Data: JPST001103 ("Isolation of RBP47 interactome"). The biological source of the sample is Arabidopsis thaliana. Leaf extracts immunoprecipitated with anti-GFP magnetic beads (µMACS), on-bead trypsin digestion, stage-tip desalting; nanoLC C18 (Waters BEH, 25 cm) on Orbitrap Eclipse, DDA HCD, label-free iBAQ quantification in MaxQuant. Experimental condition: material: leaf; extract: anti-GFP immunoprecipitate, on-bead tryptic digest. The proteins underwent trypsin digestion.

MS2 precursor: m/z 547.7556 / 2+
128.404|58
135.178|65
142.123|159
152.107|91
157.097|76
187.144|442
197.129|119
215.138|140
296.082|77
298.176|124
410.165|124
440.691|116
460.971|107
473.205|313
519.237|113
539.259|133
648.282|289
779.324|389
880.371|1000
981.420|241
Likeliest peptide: LTTMEENEK (0.99)
Molecular formula: C44H75N11O19S
Calculated monoisotopic mass: 1093.4961 Da
Measured neutral mass: 1093.497 Da
Marked peaks: y4 519.237, y5 648.282, y6 779.324, y7 880.371, y7++ 440.691, y8 981.420, b2 215.138, b2-H2O 197.129, b3-H2O 298.176, a2 187.144